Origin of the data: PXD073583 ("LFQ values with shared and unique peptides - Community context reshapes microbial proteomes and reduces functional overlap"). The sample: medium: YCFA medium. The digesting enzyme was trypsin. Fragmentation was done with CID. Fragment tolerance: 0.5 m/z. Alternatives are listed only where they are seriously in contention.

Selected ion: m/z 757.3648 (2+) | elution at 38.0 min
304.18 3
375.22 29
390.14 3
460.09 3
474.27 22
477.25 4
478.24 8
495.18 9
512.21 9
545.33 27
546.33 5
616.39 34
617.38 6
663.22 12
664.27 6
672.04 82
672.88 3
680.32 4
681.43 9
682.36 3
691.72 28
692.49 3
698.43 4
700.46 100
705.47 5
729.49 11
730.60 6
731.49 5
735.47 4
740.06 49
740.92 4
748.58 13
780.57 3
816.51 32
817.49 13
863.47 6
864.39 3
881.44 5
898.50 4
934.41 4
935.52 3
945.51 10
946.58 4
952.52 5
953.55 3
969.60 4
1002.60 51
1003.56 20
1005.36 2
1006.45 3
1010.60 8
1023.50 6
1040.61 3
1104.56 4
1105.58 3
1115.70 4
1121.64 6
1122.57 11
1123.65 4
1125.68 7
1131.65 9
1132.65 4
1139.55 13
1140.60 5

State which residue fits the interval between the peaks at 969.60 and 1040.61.
The interval measures 71.01 and matches alanine (A), residue mass 71.04.

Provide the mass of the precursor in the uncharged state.
1512.715 Da [(m/z − 1.00728) × 2].

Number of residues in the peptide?
Length: 15 residues.

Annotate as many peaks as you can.
700.46 y14++; 672.04 y13++; 1002.60 y10; 616.39 y6; 816.51 y8; 375.22 y3; 545.33 y5; 474.27 y4; 1003.56 y10 isotope; 1139.55 b12; 748.58 precursor-H2O++; 817.49 y8 isotope; 729.49 y7; 1122.57 b12-NH3; 945.51 y9; 495.18 b5-NH3; 512.21 b5; 1131.65 y11; 617.38 y6 isotope; 1023.50 b11-NH3; 1121.64 b12-H2O; 730.60 y7 isotope; 952.52 b10-NH3; 881.44 b9-NH3; 1140.60 b12 isotope; 546.33 y5 isotope; 946.58 y9 isotope; 1132.65 y11 isotope; 1123.65 b12-NH3 isotope; 898.50 b9; 680.32 b7-H2O; 698.43 b7; 969.60 b10; 304.18 y2; 953.55 b10-NH3 isotope; 1040.61 b11

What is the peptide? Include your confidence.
{"NGPNEGESLAAVAER": 0.99}

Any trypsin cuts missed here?
None were missed.

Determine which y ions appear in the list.
y2, y3, y4, y5, y6, y7, y8, y9, y10, y11, y13 and y14.

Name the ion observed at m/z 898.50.
m/z: 898.50 | Ion: b9 | Description: the first 9 residues (NGPNEGESL), charge 1+